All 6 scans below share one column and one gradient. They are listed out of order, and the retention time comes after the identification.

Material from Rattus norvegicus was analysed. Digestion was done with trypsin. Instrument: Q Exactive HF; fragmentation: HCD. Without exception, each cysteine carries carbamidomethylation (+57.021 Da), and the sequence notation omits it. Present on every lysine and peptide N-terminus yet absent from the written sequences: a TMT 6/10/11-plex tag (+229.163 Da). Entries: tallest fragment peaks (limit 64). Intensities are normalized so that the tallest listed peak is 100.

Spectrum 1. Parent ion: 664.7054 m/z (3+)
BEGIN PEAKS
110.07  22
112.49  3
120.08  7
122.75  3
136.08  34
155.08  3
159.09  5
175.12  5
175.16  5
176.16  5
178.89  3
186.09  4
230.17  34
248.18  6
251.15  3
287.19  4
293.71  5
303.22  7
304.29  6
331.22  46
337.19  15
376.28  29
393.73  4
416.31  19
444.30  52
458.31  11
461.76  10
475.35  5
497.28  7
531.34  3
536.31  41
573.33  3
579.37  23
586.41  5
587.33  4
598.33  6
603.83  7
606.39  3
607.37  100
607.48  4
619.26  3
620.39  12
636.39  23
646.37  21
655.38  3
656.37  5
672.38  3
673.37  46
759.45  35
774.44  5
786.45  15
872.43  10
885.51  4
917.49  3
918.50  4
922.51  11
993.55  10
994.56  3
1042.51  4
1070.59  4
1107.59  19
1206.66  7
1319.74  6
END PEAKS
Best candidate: TSLDLYANVIHCK - 0.98
Peak annotations:
BEGIN PEAKS
110.07  22 = H immonium
112.49  3 = ?
120.08  7 = ?
122.75  3 = ?
136.08  34 = Y immonium
155.08  3 = ?
159.09  5 = ?
175.12  5 = ?
175.16  5 = ?
176.16  5 = ?
178.89  3 = ?
186.09  4 = int. AN
230.17  34 = cleaved tag
248.18  6 = ?
251.15  3 = int. IH
287.19  4 = ?
293.71  5 = ?
303.22  7 = a1
304.29  6 = ?
331.22  46 = b1
337.19  15 = y3²⁺
376.28  29 = y1
393.73  4 = y4²⁺
416.31  19 = ?
444.30  52 = ?
458.31  11 = ?
461.76  10 = ?
475.35  5 = ?
497.28  7 = ?
531.34  3 = b3
536.31  41 = y2
573.33  3 = ?
579.37  23 = ?
586.41  5 = ?
587.33  4 = ?
598.33  6 = ?
603.83  7 = ?
606.39  3 = ?
607.37  100 = ?
607.48  4 = ?
619.26  3 = ?
620.39  12 = ?
636.39  23 = ?
646.37  21 = b4
655.38  3 = ?
656.37  5 = ?
672.38  3 = ?
673.37  46 = y3
759.45  35 = b5
774.44  5 = ?
786.45  15 = y4
872.43  10 = ?
885.51  4 = y5
917.49  3 = ?
918.50  4 = ?
922.51  11 = b6
993.55  10 = b7
994.56  3 = ?
1042.51  4 = ?
1070.59  4 = y7
1107.59  19 = b8
1206.66  7 = b9
1319.74  6 = b10
END PEAKS
Recorded at 43.8 min

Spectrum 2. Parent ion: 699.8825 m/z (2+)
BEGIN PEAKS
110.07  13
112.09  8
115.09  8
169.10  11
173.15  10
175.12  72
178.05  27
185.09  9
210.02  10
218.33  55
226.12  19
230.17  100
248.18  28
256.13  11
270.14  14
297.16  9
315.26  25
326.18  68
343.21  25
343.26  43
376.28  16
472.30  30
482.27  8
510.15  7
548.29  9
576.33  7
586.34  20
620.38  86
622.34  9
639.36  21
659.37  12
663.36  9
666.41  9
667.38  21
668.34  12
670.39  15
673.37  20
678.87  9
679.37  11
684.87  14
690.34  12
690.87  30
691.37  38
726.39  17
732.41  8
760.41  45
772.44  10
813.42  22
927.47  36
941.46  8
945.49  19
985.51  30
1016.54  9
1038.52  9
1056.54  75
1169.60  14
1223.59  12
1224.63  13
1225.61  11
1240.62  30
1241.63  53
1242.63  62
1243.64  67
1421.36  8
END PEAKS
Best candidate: LENSSPQAPAR - 0.99
Peak annotations:
BEGIN PEAKS
110.07  13 = ?
112.09  8 = R-NH3 immonium
115.09  8 = ?
169.10  11 = int. AP
173.15  10 = ?
175.12  72 = y1
178.05  27 = ?
185.09  9 = int. SP
210.02  10 = ?
218.33  55 = ?
226.12  19 = int. PQ
230.17  100 = cleaved tag
248.18  28 = ?
256.13  11 = ?
270.14  14 = ?
297.16  9 = int. PQA
315.26  25 = a1
326.18  68 = y3-NH3
343.21  25 = y3
343.26  43 = b1
376.28  16 = ?
472.30  30 = b2
482.27  8 = ?
510.15  7 = ?
548.29  9 = ?
576.33  7 = ?
586.34  20 = b3
620.38  86 = ?
622.34  9 = y6-NH3
639.36  21 = y6
659.37  12 = ?
663.36  9 = ?
666.41  9 = ?
667.38  21 = ?
668.34  12 = ?
670.39  15 = ?
673.37  20 = b4
678.87  9 = ?
679.37  11 = ?
684.87  14 = ?
690.34  12 = ?
690.87  30 = prec-H2O²⁺
691.37  38 = prec-NH3²⁺
726.39  17 = y7
732.41  8 = a5
760.41  45 = b5
772.44  10 = ?
813.42  22 = y8
927.47  36 = y9
941.46  8 = ?
945.49  19 = ?
985.51  30 = b7
1016.54  9 = ?
1038.52  9 = ?
1056.54  75 = b8
1169.60  14 = ?
1223.59  12 = ?
1224.63  13 = b10
1225.61  11 = ?
1240.62  30 = ?
1241.63  53 = ?
1242.63  62 = ?
1243.64  67 = ?
1421.36  8 = ?
END PEAKS
Recorded at 17.9 min

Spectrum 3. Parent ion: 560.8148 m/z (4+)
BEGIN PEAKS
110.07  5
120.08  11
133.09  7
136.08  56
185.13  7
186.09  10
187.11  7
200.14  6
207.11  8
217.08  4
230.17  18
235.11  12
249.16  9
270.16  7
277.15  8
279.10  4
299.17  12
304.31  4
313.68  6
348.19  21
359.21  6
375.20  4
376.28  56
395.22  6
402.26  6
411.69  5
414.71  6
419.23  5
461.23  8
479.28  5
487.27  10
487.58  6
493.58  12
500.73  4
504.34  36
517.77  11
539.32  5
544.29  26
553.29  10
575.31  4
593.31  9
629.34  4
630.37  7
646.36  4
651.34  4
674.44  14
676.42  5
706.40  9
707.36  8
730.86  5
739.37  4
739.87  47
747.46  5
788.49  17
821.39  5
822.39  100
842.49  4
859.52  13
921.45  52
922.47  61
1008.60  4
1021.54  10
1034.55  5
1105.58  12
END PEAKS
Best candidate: EQGYDVIAYLANIGQK - 0.99
Peak annotations:
BEGIN PEAKS
110.07  5 = ?
120.08  11 = ?
133.09  7 = ?
136.08  56 = Y immonium
185.13  7 = int. IA
186.09  10 = int. QG
187.11  7 = ?
200.14  6 = ?
207.11  8 = int. AY-CO
217.08  4 = ?
230.17  18 = cleaved tag
235.11  12 = int. AY
249.16  9 = int. YL-CO
270.16  7 = ?
277.15  8 = int. YL
279.10  4 = int. YD
299.17  12 = int. LAN
304.31  4 = ?
313.68  6 = ?
348.19  21 = int. IAY
359.21  6 = b1
375.20  4 = ?
376.28  56 = y1
395.22  6 = ?
402.26  6 = ?
411.69  5 = ?
414.71  6 = ?
419.23  5 = int. AYLA
461.23  8 = ?
479.28  5 = ?
487.27  10 = ?
487.58  6 = ?
493.58  12 = ?
500.73  4 = ?
504.34  36 = y2
517.77  11 = ?
539.32  5 = ?
544.29  26 = b3
553.29  10 = ?
575.31  4 = ?
593.31  9 = ?
629.34  4 = ?
630.37  7 = ?
646.36  4 = ?
651.34  4 = ?
674.44  14 = y4
676.42  5 = ?
706.40  9 = ?
707.36  8 = b4
730.86  5 = ?
739.37  4 = ?
739.87  47 = ?
747.46  5 = ?
788.49  17 = y5
821.39  5 = ?
822.39  100 = b5
842.49  4 = y6-NH3
859.52  13 = y6
921.45  52 = b6
922.47  61 = ?
1008.60  4 = ?
1021.54  10 = ?
1034.55  5 = b7
1105.58  12 = b8
END PEAKS
Recorded at 52.5 min

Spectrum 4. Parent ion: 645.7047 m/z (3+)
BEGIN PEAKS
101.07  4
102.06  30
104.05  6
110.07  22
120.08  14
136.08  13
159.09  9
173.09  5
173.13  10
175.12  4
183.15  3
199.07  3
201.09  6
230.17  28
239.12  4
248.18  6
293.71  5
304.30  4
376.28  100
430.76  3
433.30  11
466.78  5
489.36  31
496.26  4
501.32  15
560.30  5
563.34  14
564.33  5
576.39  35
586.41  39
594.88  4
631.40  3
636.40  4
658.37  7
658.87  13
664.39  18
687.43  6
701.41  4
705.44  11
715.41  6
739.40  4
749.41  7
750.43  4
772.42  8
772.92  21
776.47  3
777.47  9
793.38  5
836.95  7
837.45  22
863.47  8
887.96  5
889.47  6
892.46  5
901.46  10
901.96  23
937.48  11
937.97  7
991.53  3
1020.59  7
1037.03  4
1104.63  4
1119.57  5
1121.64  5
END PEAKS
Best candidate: LGYWNQQMVPIK - 0.99
Peak annotations:
BEGIN PEAKS
101.07  4 = Q immonium
102.06  30 = ?
104.05  6 = M immonium
110.07  22 = ?
120.08  14 = ?
136.08  13 = Y immonium
159.09  9 = W immonium
173.09  5 = ?
173.13  10 = ?
175.12  4 = ?
183.15  3 = ?
199.07  3 = ?
201.09  6 = ?
230.17  28 = cleaved tag
239.12  4 = ?
248.18  6 = ?
293.71  5 = y3²⁺
304.30  4 = ?
376.28  100 = y1
430.76  3 = ?
433.30  11 = ?
466.78  5 = ?
489.36  31 = y2
496.26  4 = ?
501.32  15 = ?
560.30  5 = ?
563.34  14 = b3
564.33  5 = ?
576.39  35 = ?
586.41  39 = y3
594.88  4 = ?
631.40  3 = ?
636.40  4 = ?
658.37  7 = ?
658.87  13 = ?
664.39  18 = ?
687.43  6 = ?
701.41  4 = ?
705.44  11 = ?
715.41  6 = ?
739.40  4 = ?
749.41  7 = b4
750.43  4 = ?
772.42  8 = ?
772.92  21 = ?
776.47  3 = ?
777.47  9 = ?
793.38  5 = ?
836.95  7 = ?
837.45  22 = ?
863.47  8 = b5
887.96  5 = ?
889.47  6 = ?
892.46  5 = ?
901.46  10 = ?
901.96  23 = ?
937.48  11 = ?
937.97  7 = ?
991.53  3 = ?
1020.59  7 = ?
1037.03  4 = ?
1104.63  4 = ?
1119.57  5 = b7
1121.64  5 = ?
END PEAKS
Recorded at 48.2 min

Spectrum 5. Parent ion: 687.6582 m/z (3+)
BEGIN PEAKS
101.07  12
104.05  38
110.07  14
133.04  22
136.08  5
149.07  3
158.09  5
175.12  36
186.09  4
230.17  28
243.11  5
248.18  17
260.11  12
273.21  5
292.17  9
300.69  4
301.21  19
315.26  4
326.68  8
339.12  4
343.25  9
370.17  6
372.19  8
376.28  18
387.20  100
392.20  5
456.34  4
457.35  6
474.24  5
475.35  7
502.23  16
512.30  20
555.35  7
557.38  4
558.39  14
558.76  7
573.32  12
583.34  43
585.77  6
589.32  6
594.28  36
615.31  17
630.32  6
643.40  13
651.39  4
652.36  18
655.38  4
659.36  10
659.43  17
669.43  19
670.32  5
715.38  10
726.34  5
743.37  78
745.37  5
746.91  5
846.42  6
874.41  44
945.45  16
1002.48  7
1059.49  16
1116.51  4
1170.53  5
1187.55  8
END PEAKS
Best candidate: APGGACMQNAMQLDPDR - 0.99
Peak annotations:
BEGIN PEAKS
101.07  12 = Q immonium
104.05  38 = M immonium
110.07  14 = ?
133.04  22 = C(cam) immonium
136.08  5 = ?
149.07  3 = ?
158.09  5 = y1-NH3
175.12  36 = y1
186.09  4 = int. NA
230.17  28 = cleaved tag
243.11  5 = int. QN
248.18  17 = ?
260.11  12 = int. MQ
273.21  5 = a1
292.17  9 = ?
300.69  4 = ?
301.21  19 = b1
315.26  4 = ?
326.68  8 = ?
339.12  4 = ?
343.25  9 = ?
370.17  6 = y3-NH3
372.19  8 = y6²⁺
376.28  18 = ?
387.20  100 = y3
392.20  5 = ?
456.34  4 = ?
457.35  6 = ?
474.24  5 = ?
475.35  7 = ?
502.23  16 = y4
512.30  20 = b4
555.35  7 = a5
557.38  4 = ?
558.39  14 = ?
558.76  7 = ?
573.32  12 = ?
583.34  43 = b5
585.77  6 = y10-NH3²⁺
589.32  6 = ?
594.28  36 = y10²⁺
615.31  17 = y5
630.32  6 = ?
643.40  13 = ?
651.39  4 = ?
652.36  18 = ?
655.38  4 = ?
659.36  10 = ?
659.43  17 = ?
669.43  19 = ?
670.32  5 = ?
715.38  10 = a6
726.34  5 = y6-NH3
743.37  78 = b6
745.37  5 = ?
746.91  5 = ?
846.42  6 = a7
874.41  44 = b7
945.45  16 = y8
1002.48  7 = b8
1059.49  16 = y9
1116.51  4 = b9
1170.53  5 = b10-NH3
1187.55  8 = b10
END PEAKS
Recorded at 35.3 min

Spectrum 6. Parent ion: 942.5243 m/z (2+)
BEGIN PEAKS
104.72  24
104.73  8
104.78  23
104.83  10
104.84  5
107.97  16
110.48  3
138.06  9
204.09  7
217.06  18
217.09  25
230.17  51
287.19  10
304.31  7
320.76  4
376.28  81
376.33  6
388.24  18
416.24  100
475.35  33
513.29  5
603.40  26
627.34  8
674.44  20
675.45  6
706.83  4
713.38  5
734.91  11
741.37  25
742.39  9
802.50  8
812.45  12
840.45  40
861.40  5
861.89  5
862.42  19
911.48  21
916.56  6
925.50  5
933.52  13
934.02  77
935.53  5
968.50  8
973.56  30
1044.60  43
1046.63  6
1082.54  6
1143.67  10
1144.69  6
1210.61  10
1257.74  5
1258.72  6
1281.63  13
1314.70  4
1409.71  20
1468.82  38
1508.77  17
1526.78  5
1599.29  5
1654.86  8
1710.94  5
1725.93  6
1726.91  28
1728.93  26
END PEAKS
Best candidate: GEPNNVAGNQAQVK - 0.99
Peak annotations:
BEGIN PEAKS
104.72  24 = ?
104.73  8 = ?
104.78  23 = ?
104.83  10 = ?
104.84  5 = ?
107.97  16 = ?
110.48  3 = ?
138.06  9 = ?
204.09  7 = ?
217.06  18 = ?
217.09  25 = ?
230.17  51 = cleaved tag
287.19  10 = b1
304.31  7 = ?
320.76  4 = ?
376.28  81 = y1
376.33  6 = ?
388.24  18 = a2
416.24  100 = b2
475.35  33 = y2
513.29  5 = b3
603.40  26 = y3
627.34  8 = b4
674.44  20 = y4
675.45  6 = ?
706.83  4 = ?
713.38  5 = a5
734.91  11 = y12²⁺
741.37  25 = b5
742.39  9 = ?
802.50  8 = y5
812.45  12 = a6
840.45  40 = b6
861.40  5 = ?
861.89  5 = ?
862.42  19 = ?
911.48  21 = b7
916.56  6 = ?
925.50  5 = ?
933.52  13 = prec-H2O²⁺
934.02  77 = prec-NH3²⁺
935.53  5 = ?
968.50  8 = b8
973.56  30 = y7
1044.60  43 = y8
1046.63  6 = ?
1082.54  6 = b9
1143.67  10 = y9
1144.69  6 = ?
1210.61  10 = b10
1257.74  5 = ?
1258.72  6 = ?
1281.63  13 = b11
1314.70  4 = ?
1409.71  20 = b12
1468.82  38 = y12
1508.77  17 = b13
1526.78  5 = ?
1599.29  5 = ?
1654.86  8 = ?
1710.94  5 = ?
1725.93  6 = ?
1726.91  28 = ?
1728.93  26 = ?
END PEAKS
Recorded at 20.5 min